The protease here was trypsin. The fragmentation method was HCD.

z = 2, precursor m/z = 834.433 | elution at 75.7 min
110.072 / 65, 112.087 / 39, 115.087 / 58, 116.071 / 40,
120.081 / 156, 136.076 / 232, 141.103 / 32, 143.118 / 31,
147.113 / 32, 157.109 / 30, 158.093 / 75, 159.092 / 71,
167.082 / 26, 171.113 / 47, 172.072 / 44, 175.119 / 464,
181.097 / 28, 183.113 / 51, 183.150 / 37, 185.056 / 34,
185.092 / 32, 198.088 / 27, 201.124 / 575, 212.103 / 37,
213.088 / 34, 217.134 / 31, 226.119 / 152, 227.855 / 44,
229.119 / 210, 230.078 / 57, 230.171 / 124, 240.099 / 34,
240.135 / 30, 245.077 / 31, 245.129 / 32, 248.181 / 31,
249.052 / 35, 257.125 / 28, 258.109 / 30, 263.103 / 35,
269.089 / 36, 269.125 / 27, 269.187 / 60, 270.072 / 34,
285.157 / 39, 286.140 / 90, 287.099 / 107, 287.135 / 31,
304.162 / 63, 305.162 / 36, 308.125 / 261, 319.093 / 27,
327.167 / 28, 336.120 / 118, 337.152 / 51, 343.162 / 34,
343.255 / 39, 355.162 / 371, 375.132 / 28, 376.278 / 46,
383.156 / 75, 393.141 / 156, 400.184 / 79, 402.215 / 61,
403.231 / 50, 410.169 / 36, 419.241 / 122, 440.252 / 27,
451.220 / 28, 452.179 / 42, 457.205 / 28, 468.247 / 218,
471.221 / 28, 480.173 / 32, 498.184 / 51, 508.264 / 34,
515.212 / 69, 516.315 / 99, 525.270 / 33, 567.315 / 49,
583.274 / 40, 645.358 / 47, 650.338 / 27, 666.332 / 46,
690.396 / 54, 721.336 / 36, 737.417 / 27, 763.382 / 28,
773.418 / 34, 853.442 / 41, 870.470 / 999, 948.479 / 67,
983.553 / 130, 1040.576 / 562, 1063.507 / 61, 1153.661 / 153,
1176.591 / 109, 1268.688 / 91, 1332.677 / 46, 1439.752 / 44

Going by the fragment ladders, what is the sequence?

For precursor m/z 834.433 and charge 2+: neutral mass 1666.851 Da.

y series, read from the C-terminus, beginning at water plus a proton (19.018):
y1 175.119: +156.101 = R
y2 304.162: +129.043 = E
y3 403.231: +99.069 = V
y4 516.315: +113.084 = L/I
y5 645.358: +129.043 = E
y6 773.418: +128.060 = Q
y7 870.470: +97.052 = P
y8 983.553: +113.083 = L/I
y9 1040.576: +57.023 = G
y10 1153.661: +113.085 = L/I
y11 1268.688: +115.027 = D
y13 1439.752: +171.064 = maybe G + N; order not shown
Subtracting the last y ion from MH+: 228.11 = maybe D + L/I, or E + V, or M + P; order not shown

b series (read from the N-terminus; start 1.007, a proton):
b2 229.119: +228.112 = maybe D + L/I, or E + V, or M + P; order not shown
b3 286.140: +57.021 = G
b4 400.184: +114.044 = N
b5 515.212: +115.028 = D

What the steps support is [gap 228.112]GNDLGLPQELVER; they leave the rest open. I and L are not distinguished.

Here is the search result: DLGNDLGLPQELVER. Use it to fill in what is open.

228.112 Da is DL, whose residues add up to 228.111.
Peptide mass: 1666.853 Da (calculated).

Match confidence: almost certain, 99%
Matched peaks: 870.470: y7 | 201.124: a2 | 1040.576: y9 | 175.119: y1 | 355.162: int. PQE | 468.247: int. LPQE | 229.119: b2 | 1153.661: y10 | 226.119: int. PQ | 983.553: y8 | 287.099: int. GND | 516.315: y4 | 1268.688: y11 | 286.140: b3 | 400.184: b4 | 383.156: b4-NH3 | 158.093: y1-NH3 | 515.212: b5 | 304.162: y2 | 230.078: int. ND | 498.184: b5-NH3 | 337.152: int. PQE-H2O | 403.231: y3 | 567.315: int. PQELV | 171.113: int. LG | 645.358: y5 | 172.072: int. GN | 1439.752: y13 | 853.442: y7-NH3 | 285.157: int. LGN | 112.087: immonium R-NH3 | 773.418: y6 | 240.099: int. QE-H2O | 343.162: int. NDL | 143.118: int. LG-CO | 287.135: y2-NH3 | 258.109: int. QE | 157.109: y1-H2O